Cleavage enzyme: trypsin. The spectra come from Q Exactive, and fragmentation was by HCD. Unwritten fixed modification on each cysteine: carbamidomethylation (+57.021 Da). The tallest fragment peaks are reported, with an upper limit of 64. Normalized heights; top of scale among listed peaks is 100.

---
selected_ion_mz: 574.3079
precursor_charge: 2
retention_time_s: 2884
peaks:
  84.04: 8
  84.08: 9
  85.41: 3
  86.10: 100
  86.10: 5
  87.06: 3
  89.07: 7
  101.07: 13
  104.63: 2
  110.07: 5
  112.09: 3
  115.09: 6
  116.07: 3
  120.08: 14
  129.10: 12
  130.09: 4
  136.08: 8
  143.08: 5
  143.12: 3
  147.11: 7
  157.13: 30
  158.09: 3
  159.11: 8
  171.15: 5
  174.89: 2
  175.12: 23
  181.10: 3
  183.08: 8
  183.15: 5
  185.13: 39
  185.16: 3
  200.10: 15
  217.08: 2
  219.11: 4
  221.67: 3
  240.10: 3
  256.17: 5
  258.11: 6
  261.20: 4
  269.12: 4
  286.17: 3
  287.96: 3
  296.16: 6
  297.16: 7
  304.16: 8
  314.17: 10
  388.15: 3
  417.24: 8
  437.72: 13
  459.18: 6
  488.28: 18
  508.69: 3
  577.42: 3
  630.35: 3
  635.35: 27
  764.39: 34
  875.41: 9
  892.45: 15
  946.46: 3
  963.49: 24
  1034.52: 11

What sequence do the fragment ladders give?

A neutral mass of 1146.601 Da follows from the precursor at m/z 574.3079 with charge 2+.

In the y series, reading runs from the C-terminus and begins at water plus a proton (19.018):
y1 175.12: +156.10 = R
y2 304.16: +129.04 = E
y3 417.24: +113.08 = L/I
y4 488.28: +71.04 = A
y5 635.35: +147.07 = F
y6 764.39: +129.04 = E
y7 892.45: +128.06 = Q
y8 963.49: +71.04 = A
y9 1034.52: +71.03 = A
What remains between the final y ion and the whole peptide (MH+)? 113.09 = L/I

Starting from a proton (1.007), the b series reads from the N-terminus:
b2 185.13: +184.12 = a gap that may be A + L/I (this step gives no order)
b3 256.17: +71.04 = A

The peptide assignment is LAAQEFAIER, for which the calculated mass is 1146.603 Da. These steps cannot tell L from I.

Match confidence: confident
Ions assigned:
ion	m/z
imm(E-18)	84.04
imm(L/I)	86.10
imm(Q)	101.07
imm(R-17)	112.09
int AA-28	115.09
imm(F)	120.08
int AA	143.08
a2	157.13
y1-17	158.09
y1	175.12
b2	185.13
int AQ	200.10
int FA	219.11
int QE-18	240.10
b3	256.17
int QE	258.11
int AIE-18	296.16
y2	304.16
int AIE	314.17
y3	417.24
y7-18^2+	437.72
y4	488.28
y5	635.35
y6	764.39
y7	892.45
y8-17	946.46
y8	963.49
y9	1034.52